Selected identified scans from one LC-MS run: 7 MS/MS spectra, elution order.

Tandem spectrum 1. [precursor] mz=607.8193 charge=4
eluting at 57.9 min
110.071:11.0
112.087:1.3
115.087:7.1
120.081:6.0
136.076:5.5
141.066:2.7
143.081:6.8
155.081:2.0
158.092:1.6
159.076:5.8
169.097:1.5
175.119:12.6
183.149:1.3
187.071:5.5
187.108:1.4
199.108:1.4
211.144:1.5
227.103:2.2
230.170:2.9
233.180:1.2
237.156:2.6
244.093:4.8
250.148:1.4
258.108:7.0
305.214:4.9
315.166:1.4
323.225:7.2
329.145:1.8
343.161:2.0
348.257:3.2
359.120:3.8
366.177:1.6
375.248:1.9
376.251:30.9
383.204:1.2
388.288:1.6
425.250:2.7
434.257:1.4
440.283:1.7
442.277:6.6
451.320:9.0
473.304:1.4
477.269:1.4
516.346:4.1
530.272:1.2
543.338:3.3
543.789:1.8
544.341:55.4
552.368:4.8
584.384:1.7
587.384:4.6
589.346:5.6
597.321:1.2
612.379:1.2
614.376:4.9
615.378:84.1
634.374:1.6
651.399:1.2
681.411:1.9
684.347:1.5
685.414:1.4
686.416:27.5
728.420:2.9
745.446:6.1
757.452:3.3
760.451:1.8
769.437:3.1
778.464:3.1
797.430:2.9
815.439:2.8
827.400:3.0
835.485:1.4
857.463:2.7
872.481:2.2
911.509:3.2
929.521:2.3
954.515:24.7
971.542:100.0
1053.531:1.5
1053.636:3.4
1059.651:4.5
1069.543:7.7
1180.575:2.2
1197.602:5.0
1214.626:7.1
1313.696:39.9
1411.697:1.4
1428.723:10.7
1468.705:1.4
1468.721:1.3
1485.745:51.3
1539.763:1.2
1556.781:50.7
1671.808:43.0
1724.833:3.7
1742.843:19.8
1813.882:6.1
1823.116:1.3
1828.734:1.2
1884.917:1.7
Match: (tmtpro)-APAAAADAGDVQDPERFPGLR (99%)
Elemental formula: C99[13C]7H167N29[15N]2O34 | Theoretical neutral mass: 2427.2467 Da | Error: +0.6 ppm | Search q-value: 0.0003
Annotation:
m/z 175.119: y1
m/z 442.277: y4
m/z 589.346: y5
m/z 745.446: y6
m/z 971.542: y8
m/z 543.789: y9++
m/z 1313.696: y11
m/z 1428.723: y12
m/z 1485.745: y13
m/z 1556.781: y14
m/z 1671.808: y15
m/z 1742.843: y16
m/z 1813.882: y17
m/z 1884.917: y18
m/z 376.251: b1
m/z 473.304: b2
m/z 544.341: b3
m/z 615.378: b4
m/z 686.416: b5
m/z 757.452: b6
m/z 872.481: b7
m/z 1214.626: b11
m/z 158.092: y1-NH3
m/z 425.250: y4-NH3
m/z 728.420: y6-NH3
m/z 857.463: y7-NH3
m/z 954.515: y8-NH3
m/z 477.269: y8-H2O++
m/z 1069.543: y9-NH3
m/z 1197.602: y10-NH3
m/z 1411.697: y12-NH3
m/z 1468.721: y13-NH3
m/z 1539.763: y14-NH3
m/z 827.400: y15-H2O++
m/z 1724.833: y16-H2O
m/z 348.257: a1
m/z 516.346: a3
m/z 587.384: a4
m/z 115.087: int(AA-CO)
m/z 143.081: int(AA)
m/z 155.081: int(PG)
m/z 159.076: int(AD-CO)
m/z 169.097: int(PA)
m/z 187.071: int(AD)
m/z 199.108: int(PE-CO)
m/z 227.103: int(PE)
m/z 244.093: int(QD)
m/z 258.108: int(AAD)
m/z 329.145: int(AAAD)
m/z 343.161: int(DVQ)
m/z 359.120: int(DAGD)
m/z 383.204: int(PER)
m/z 530.272: int(PERF)
m/z 684.347: int(PERFPG)
m/z 112.087: R-NH3 immonium
m/z 120.081: F immonium
m/z 305.214: whole tag

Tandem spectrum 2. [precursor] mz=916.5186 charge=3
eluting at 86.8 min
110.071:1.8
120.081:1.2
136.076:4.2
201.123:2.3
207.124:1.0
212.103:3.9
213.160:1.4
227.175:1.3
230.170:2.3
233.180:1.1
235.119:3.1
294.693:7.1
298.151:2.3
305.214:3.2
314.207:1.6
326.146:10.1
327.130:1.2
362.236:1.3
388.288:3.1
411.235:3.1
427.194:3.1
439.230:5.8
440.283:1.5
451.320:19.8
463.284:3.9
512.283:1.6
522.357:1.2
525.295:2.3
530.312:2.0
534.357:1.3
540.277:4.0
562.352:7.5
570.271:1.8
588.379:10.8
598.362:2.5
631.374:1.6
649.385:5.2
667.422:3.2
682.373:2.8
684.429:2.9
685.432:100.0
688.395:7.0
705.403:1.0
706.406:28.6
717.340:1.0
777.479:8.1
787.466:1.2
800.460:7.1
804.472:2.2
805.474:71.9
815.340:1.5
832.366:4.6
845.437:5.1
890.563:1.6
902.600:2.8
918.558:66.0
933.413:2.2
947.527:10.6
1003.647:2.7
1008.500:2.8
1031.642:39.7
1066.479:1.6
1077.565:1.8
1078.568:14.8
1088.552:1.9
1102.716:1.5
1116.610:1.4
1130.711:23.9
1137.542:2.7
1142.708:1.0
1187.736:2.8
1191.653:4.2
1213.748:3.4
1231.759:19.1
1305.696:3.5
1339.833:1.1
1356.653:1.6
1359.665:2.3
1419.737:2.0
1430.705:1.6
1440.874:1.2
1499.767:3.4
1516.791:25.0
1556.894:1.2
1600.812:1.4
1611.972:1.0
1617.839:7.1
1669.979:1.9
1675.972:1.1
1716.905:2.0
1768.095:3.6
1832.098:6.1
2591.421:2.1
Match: (tmtpro)-GTVSGVLLVTPNNIMFDPHK(tmtpro) (99%)
Elemental formula: C112[13C]14H205N27[15N]4O34S | Theoretical neutral mass: 2746.5337 Da | Error: +0.1 ppm | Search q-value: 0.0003
Annotation:
m/z 451.320: y1
m/z 588.379: y2
m/z 294.693: y2++
m/z 685.432: y3
m/z 800.460: y4
m/z 947.527: y5
m/z 1078.568: y6
m/z 1191.653: y7
m/z 1305.696: y8
m/z 1419.737: y9
m/z 1516.791: y10
m/z 1617.839: y11
m/z 1716.905: y12
m/z 362.236: b1
m/z 463.284: b2
m/z 562.352: b3
m/z 649.385: b4
m/z 706.406: b5
m/z 805.474: b6
m/z 918.558: b7
m/z 1031.642: b8
m/z 1130.711: b9
m/z 1231.759: b10
m/z 1556.894: b13
m/z 1669.979: b14
m/z 667.422: y3-H2O
m/z 1499.767: y10-NH3
m/z 1600.812: y11-NH3
m/z 631.374: b4-H2O
m/z 688.395: b5-H2O
m/z 787.466: b6-H2O
m/z 1213.748: b10-H2O
m/z 534.357: a3
m/z 777.479: a6
m/z 890.563: a7
m/z 1003.647: a8
m/z 1102.716: a9
m/z 201.123: int(TV)
m/z 207.124: int(PH-CO)
m/z 212.103: int(PN)
m/z 213.160: int(VL)
m/z 227.175: int(LL)
m/z 235.119: int(PH)
m/z 314.207: int(LVT)
m/z 326.146: int(PNN)
m/z 427.194: int(TPNN)
m/z 439.230: int(PNNI)
m/z 570.271: int(PNNIM)
m/z 717.340: int(PNNIMF)
m/z 110.071: H immonium
m/z 120.081: F immonium
m/z 305.214: whole tag

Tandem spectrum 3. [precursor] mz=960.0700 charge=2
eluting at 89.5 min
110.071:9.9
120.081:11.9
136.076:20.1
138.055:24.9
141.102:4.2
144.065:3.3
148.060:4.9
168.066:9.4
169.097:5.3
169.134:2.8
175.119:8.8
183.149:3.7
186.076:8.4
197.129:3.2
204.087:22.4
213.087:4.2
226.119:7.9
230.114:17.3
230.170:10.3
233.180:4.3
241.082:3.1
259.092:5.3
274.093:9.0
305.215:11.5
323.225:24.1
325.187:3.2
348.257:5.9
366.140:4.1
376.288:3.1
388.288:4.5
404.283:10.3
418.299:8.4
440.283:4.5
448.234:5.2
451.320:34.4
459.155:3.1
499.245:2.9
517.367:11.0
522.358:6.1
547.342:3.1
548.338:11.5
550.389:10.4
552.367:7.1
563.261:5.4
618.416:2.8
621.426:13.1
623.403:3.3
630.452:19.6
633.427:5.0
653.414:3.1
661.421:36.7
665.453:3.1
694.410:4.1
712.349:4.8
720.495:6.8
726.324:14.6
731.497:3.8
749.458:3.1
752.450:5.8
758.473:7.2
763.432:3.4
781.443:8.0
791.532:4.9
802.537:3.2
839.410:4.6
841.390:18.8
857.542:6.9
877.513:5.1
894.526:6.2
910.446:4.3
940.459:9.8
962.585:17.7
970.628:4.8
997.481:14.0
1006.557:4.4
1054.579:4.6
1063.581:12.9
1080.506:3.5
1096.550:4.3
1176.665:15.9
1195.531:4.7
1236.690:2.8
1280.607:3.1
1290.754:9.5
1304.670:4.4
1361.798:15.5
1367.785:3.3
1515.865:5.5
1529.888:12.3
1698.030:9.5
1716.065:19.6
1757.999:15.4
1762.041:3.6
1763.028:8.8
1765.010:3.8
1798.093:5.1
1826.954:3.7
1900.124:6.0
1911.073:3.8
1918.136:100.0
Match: (tmtpro)-VYSASLESLLTK(tmtpro) (90%)
Elemental formula: C75[13C]14H149N15[15N]4O26 | Theoretical neutral mass: 1918.1272 Da | Error: -0.9 ppm | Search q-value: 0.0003
Annotation:
m/z 451.320: y1
m/z 552.367: y2
m/z 665.453: y3
m/z 1515.865: y11
m/z 404.283: b1
m/z 1054.579: b7
m/z 1367.785: b10
m/z 1236.690: b9-H2O
m/z 376.288: a1
m/z 136.076: Y immonium
m/z 305.215: whole tag

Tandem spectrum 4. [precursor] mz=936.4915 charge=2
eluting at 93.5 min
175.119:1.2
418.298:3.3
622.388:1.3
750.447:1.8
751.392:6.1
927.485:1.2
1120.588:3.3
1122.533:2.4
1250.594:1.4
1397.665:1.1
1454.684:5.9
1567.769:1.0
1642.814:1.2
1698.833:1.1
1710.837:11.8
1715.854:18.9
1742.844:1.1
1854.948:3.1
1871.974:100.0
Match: (tmtpro)-LGFQGAQDLANMFR (90%)
Elemental formula: C77[13C]7H131N21[15N]2O23S | Theoretical neutral mass: 1870.9684 Da | Error: +0.0 ppm | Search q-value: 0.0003
Annotation:
m/z 175.119: y1
m/z 751.392: y6
m/z 1122.533: y10
m/z 1250.594: y11
m/z 1397.665: y12
m/z 1454.684: y13
m/z 418.298: b1
m/z 622.388: b3
m/z 750.447: b4
m/z 927.485: precursor-H2O++
m/z 1871.974: precursor

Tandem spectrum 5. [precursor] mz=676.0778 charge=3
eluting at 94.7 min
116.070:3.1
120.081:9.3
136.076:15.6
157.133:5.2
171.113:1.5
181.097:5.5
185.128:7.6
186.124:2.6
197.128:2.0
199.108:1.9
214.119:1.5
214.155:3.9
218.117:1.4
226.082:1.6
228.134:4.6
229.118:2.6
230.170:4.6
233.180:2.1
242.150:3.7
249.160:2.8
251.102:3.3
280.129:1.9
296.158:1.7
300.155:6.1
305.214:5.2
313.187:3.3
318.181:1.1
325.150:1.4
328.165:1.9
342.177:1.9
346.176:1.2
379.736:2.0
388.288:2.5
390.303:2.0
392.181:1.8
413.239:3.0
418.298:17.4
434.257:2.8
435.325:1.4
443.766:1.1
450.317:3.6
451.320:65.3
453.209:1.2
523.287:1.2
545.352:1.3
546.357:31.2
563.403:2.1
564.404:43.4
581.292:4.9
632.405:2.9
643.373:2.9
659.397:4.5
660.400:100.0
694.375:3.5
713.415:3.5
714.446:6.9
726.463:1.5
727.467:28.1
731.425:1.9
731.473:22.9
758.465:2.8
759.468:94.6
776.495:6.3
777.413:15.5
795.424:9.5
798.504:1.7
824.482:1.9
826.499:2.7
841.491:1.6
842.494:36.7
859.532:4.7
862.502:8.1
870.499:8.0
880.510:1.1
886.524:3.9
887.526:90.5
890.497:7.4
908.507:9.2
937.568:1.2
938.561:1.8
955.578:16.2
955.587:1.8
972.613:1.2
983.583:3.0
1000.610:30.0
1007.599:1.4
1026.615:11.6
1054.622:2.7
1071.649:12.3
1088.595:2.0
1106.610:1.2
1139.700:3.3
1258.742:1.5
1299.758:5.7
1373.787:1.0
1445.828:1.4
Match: (tmtpro)-LQNVQIALDYLK(tmtpro) (99%)
Elemental formula: C81[13C]14H158N18[15N]4O25 | Theoretical neutral mass: 2025.2120 Da | Error: -0.2 ppm | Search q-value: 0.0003
Annotation:
m/z 451.320: y1
m/z 564.404: y2
m/z 727.467: y3
m/z 842.494: y4
m/z 955.578: y5
m/z 1026.615: y6
m/z 1139.700: y7
m/z 418.298: b1
m/z 546.357: b2
m/z 660.400: b3
m/z 759.468: b4
m/z 887.526: b5
m/z 1000.610: b6
m/z 1071.649: b7
m/z 1299.758: b9
m/z 824.482: y4-H2O
m/z 413.239: y4-NH3++
m/z 937.568: y5-H2O
m/z 643.373: b3-NH3
m/z 870.499: b5-NH3
m/z 983.583: b6-NH3
m/z 1054.622: b7-NH3
m/z 390.303: a1
m/z 632.405: a3
m/z 731.473: a4
m/z 859.532: a5
m/z 972.613: a6
m/z 157.133: int(IA-CO)
m/z 185.128: int(IA)
m/z 186.124: int(NV-CO)
m/z 214.119: int(NV)
m/z 214.155: int(QI-CO)
m/z 228.134: int(VQ)
m/z 229.118: int(LD)
m/z 242.150: int(QI)
m/z 300.155: int(ALD)
m/z 313.187: int(QIA)
m/z 342.177: int(QNV)
m/z 392.181: int(LDY)
m/z 136.076: Y immonium
m/z 305.214: whole tag

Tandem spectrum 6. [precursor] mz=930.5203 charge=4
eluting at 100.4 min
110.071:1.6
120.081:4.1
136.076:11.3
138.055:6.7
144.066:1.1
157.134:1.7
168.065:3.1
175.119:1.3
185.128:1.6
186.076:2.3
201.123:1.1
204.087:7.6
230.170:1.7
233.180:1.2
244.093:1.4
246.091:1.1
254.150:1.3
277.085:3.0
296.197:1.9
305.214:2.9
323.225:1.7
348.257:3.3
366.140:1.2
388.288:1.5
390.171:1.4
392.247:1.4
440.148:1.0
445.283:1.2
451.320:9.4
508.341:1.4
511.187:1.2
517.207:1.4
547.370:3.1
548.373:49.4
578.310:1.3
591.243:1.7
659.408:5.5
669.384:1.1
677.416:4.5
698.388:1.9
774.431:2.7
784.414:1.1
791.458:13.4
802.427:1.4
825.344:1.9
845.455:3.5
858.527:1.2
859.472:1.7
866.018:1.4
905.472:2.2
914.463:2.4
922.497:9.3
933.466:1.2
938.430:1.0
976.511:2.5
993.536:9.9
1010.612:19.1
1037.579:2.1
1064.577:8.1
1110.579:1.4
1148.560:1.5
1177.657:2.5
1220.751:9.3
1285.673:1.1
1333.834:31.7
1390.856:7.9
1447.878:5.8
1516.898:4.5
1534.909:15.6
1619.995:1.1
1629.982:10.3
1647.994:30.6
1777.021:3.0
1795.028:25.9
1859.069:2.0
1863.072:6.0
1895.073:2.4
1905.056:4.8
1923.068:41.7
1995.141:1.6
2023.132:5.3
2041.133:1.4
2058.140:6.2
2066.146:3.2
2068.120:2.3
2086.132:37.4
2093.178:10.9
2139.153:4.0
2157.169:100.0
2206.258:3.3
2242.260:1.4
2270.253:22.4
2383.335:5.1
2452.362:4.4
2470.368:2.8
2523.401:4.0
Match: (tmtpro)-SGEK(tmtpro)PLLGGSLM(ox)EYAILSAIAAMNEPK(tmtpro) (99%)
Elemental formula: C147[13C]21H279N33[15N]6O49S2 | Theoretical neutral mass: 3718.0507 Da | Error: +0.4 ppm | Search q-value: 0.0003
Annotation:
m/z 451.320: y1
m/z 548.373: y2
m/z 677.416: y3
m/z 791.458: y4
m/z 922.497: y5
m/z 993.536: y6
m/z 1064.577: y7
m/z 1177.657: y8
m/z 392.247: b1
m/z 578.310: b3
m/z 1010.612: b4
m/z 1220.751: b6
m/z 1333.834: b7
m/z 1390.856: b8
m/z 1447.878: b9
m/z 1534.909: b10
m/z 1647.994: b11
m/z 1795.028: b12
m/z 659.408: y3-H2O
m/z 774.431: y4-NH3
m/z 905.472: y5-NH3
m/z 976.511: y6-NH3
m/z 1516.898: b10-H2O
m/z 1629.982: b11-H2O
m/z 1777.021: b12-H2O
m/z 2023.132: b14-CH4SO
m/z 1619.995: a11
m/z 157.134: int(AI-CO)
m/z 185.128: int(AI)
m/z 201.123: int(SL)
m/z 244.093: int(NE)
m/z 246.091: int(MN)
m/z 277.085: int(M(ox)E)
m/z 390.171: int(LM(ox)E)
m/z 440.148: int(M(ox)EY)
m/z 511.187: int(M(ox)EYA)
m/z 136.076: Y immonium
m/z 305.214: whole tag

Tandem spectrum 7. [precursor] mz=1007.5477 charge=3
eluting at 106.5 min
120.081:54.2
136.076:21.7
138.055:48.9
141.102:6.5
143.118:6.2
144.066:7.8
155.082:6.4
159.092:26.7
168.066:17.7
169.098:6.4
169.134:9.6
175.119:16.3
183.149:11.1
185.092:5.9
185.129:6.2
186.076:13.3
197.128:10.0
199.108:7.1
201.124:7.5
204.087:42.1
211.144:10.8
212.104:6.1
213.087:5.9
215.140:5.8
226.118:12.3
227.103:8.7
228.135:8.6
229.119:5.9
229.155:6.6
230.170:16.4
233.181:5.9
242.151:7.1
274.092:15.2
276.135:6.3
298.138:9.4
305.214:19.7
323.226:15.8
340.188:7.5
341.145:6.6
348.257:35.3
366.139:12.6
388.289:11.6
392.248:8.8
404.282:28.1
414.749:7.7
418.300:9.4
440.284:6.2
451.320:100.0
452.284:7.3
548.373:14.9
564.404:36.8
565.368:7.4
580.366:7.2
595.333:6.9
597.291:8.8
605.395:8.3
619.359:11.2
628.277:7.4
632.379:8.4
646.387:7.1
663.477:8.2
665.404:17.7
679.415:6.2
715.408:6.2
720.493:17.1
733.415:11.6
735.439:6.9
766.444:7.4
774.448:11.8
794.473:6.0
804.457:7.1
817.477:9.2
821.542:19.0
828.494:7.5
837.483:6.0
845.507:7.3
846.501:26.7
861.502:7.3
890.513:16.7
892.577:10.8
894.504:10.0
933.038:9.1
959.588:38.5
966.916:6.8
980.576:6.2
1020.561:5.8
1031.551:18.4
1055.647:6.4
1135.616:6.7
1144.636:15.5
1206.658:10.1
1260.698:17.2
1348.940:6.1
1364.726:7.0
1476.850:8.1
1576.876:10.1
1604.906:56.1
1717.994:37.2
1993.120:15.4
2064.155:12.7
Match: (tmtpro)-GNVASLIM(ox)TALQGEMEYATGVLK(tmtpro) (98%)
Elemental formula: C120[13C]14H224N28[15N]4O41S2 | Theoretical neutral mass: 3019.6219 Da | Error: -0.2 ppm | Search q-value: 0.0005
Annotation:
m/z 451.320: y1
m/z 564.404: y2
m/z 663.477: y3
m/z 720.493: y4
m/z 821.542: y5
m/z 892.577: y6
m/z 1055.647: y7
m/z 646.387: b4
m/z 733.415: b5
m/z 846.501: b6
m/z 959.588: b7
m/z 1576.876: b13
m/z 1135.616: y18-H2O++
m/z 715.408: b5-H2O
m/z 828.494: b6-H2O
m/z 1260.698: b10-H2O
m/z 136.076: Y immonium
m/z 305.214: whole tag

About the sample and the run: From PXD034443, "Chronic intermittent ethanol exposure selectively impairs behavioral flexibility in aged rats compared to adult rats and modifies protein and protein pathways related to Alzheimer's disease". Taxon: Rattus norvegicus. Experimental condition: material: hippocampus; time: young adult (8 weeks old at start); tmt mix: ethanol gavage and water gavage rats; fraction: 15. Digestion was done with trypsin. The instrument used was Q Exactive HF.